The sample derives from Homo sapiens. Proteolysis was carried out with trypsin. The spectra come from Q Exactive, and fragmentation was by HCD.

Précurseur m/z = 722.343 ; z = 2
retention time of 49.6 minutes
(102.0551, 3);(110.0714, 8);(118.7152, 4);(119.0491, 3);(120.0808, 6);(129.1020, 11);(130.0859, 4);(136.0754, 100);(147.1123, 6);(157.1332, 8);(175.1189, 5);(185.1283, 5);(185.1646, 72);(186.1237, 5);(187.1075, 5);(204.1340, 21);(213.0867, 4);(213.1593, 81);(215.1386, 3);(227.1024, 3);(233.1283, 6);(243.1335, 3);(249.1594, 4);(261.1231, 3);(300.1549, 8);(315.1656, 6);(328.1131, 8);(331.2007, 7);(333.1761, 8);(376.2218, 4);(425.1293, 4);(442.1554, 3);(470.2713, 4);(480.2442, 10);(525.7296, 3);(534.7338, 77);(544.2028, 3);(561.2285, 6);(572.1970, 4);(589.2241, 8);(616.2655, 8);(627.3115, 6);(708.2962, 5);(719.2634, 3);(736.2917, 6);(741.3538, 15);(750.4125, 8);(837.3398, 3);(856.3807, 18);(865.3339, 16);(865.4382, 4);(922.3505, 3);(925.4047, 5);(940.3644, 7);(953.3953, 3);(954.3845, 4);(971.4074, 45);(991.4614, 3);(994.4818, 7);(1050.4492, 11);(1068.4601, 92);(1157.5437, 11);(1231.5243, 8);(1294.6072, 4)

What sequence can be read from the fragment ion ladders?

The precursor ion (m/z 722.343, charge 2+) has a neutral mass of 1442.671 Da.

The y series is read from the C-terminus and starts from water plus a proton (19.018):
y1 147.1123: +128.0945 = K
y2 204.1340: +57.0217 = G
y3 333.1761: +129.0421 = E
y4 480.2442: +147.0681 = F
y5 627.3115: +147.0673 = F
y6 741.3538: +114.0423 = N
y7 856.3807: +115.0269 = D
y8 971.4074: +115.0267 = perhaps D
y9 1068.4601: +97.0527 = P
y10 1231.5243: +163.0642 = Y
Last y ion to whole peptide (MH+): 212.15 = a gap that could be L/I + V

Start at 1.007 (a proton) and follow the b series from the N-terminus:
b2 213.1593: +212.1520 = a gap that could be L/I + V
b3 376.2218: +163.0625 = Y

The steps fix <gap 212.1520>YP<gap 115.0267>DNFFEGK, where a mass stands for residues that they leave open.

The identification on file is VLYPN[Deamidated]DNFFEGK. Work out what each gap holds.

212.1520 Da is VL, whose residues add up to 212.152.
115.0267 Da is N[Deamidated], whose residues add up to 115.027.
Peptide mass: 1442.672 Da (calculated).

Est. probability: 0.99
Peaks accounted for:
  102.0551 immonium E
  120.0808 immonium F
  129.1020 y1-H2O
  130.0859 y1-NH3
  136.0754 immonium Y
  147.1123 y1
  185.1646 a2
  186.1237 y2-H2O
  187.1075 y2-NH3
  204.1340 y2
  213.0867 internal-PN[Deamidated]
  213.1593 b2
  233.1283 internal-YP-CO
  261.1231 internal-YP
  315.1656 y3-H2O
  328.1131 internal-PN[Deamidated]D
  333.1761 y3
  376.2218 b3
  442.1554 internal-PN[Deamidated]DN
  480.2442 y4
  525.7296 y9-H2O^2+
  534.7338 y9^2+
  589.2241 internal-PN[Deamidated]DNF
  616.2655 y10^2+
  627.3115 y5
  736.2917 internal-PN[Deamidated]DNFF
  741.3538 y6
  856.3807 y7
  953.3953 y8-H2O
  954.3845 y8-NH3
  971.4074 y8
  1050.4492 y9-H2O
  1068.4601 y9
  1231.5243 y10